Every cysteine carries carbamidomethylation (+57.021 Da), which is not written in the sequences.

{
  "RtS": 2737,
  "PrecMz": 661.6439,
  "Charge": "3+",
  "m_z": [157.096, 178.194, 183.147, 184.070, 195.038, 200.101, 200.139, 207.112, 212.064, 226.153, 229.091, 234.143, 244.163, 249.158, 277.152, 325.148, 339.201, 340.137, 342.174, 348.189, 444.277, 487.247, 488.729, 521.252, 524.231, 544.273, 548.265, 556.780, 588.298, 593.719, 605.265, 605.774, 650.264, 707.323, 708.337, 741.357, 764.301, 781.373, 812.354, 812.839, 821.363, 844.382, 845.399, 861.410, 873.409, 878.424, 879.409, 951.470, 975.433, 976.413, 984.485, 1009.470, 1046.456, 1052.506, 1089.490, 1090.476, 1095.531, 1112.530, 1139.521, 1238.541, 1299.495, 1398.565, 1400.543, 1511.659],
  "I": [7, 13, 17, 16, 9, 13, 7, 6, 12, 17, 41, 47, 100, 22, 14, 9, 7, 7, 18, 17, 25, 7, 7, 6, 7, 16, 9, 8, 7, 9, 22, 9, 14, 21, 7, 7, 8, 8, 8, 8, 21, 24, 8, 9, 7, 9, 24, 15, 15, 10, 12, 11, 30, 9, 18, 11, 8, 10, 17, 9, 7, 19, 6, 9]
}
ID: NNICFMSHHQEELVPK (strong)
PTMs: only the fixed ones; Calculated monoisotopic mass: 1981.9139 Da; Precursor mass error: -2.0 ppm; Explained intensity: 25%; Bonds covered: 6 of 15; Observed mass: 1981.910 Da
Peaks accounted for:
244.163  y2+
741.357  y12++
229.091  b2+
342.174  b3+
1398.565  b11+
764.301  b12++
226.153  y2-H2O+
212.064  b2-NH3+
325.148  b3-NH3+
Further peaks fit a co-eluting peptide: IYAMHWATDSK (2+), giving y2+ 234.143, b2+ 277.152, b3+ 348.189, y5+ 521.252, y7+ 844.382, y8+ 975.433, y9+ 1046.456

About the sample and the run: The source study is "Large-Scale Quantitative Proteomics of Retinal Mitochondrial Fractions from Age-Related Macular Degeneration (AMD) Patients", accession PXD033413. Sample organism: Homo sapiens. Experimental condition: material: retinal pigment epithelium, organelle-enriched fraction; clinical group: no AMD (Minnesota Grading System stage 1). Protease used: trypsin. The measurements were made on Orbitrap Fusion Lumos.